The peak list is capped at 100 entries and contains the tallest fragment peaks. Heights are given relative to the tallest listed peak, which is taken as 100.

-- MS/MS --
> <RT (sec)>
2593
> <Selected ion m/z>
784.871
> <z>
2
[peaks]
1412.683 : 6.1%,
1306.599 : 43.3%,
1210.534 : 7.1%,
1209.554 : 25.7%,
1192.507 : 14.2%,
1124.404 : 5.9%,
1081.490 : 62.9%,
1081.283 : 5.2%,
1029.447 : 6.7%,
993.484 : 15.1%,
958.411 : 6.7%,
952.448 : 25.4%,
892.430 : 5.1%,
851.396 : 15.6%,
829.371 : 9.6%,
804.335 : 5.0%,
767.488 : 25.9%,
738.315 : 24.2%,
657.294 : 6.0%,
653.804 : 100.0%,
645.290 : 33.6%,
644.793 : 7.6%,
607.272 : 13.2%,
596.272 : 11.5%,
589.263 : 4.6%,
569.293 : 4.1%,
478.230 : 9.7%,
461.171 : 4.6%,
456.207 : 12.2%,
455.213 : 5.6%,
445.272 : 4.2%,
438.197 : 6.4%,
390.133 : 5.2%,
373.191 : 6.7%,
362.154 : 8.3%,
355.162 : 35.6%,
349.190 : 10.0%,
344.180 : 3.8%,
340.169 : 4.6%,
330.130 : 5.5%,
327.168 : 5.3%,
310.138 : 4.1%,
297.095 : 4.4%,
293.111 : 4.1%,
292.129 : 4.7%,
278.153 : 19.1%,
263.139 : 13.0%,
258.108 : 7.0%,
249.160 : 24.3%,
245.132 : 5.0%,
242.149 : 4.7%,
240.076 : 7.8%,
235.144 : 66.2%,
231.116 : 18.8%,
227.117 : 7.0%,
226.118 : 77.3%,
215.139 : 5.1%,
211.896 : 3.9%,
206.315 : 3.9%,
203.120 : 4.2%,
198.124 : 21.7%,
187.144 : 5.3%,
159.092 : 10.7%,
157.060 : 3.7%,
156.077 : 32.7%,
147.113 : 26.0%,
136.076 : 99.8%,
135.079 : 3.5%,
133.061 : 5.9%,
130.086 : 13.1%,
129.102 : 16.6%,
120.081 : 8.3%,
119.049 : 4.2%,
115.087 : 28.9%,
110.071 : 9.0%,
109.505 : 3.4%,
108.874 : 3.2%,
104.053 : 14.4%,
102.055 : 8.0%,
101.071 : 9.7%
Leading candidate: VYPQETLMEEAMK, near certain, 99%
Modifications: none
Formula: C68H109N15O23S2
Intensity explained: 70%
Bond coverage: 11 of 12
Peak labels:
| m/z | ion |
|---|---|
| 653.804 | y11^2 |
| 136.076 | imm Y |
| 226.118 | internal PQ |
| 235.144 | a2 |
| 1081.490 | y9 |
| 1306.599 | y11 |
| 355.162 | internal PQE |
| 645.290 | y11-17^2 |
| 147.113 | y1 |
| 1209.554 | y10 |
| 952.448 | y8 |
| 738.315 | y6 |
| 198.124 | internal PQ-28 |
| 278.153 | y2 |
| 129.102 | y1-18 |
| 851.396 | y7 |
| 104.053 | imm M |
| 607.272 | y5 |
| 130.086 | y1-17 |
| 263.139 | b2 |
| 456.207 | internal PQET |
| 596.272 | y10-18^2 |
| 349.190 | y3 |
| 101.071 | imm Q |
| 478.230 | y4 |
| 102.055 | imm E |
| 644.793 | y11-18^2 |
| 258.108 | internal QE |
| 330.130 | internal EEA |
| 187.144 | internal TL-28 |
| 390.133 | internal MEE |
| 215.139 | internal TL |
| 245.132 | internal LM |
| 461.171 | internal MEEA |
| 589.263 | y5-18 |
| 569.293 | internal PQETL |
| 344.180 | internal ETL |

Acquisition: Proteins were cut into peptides with trypsin. Instrument and fragmentation method: Q Exactive HF, HCD.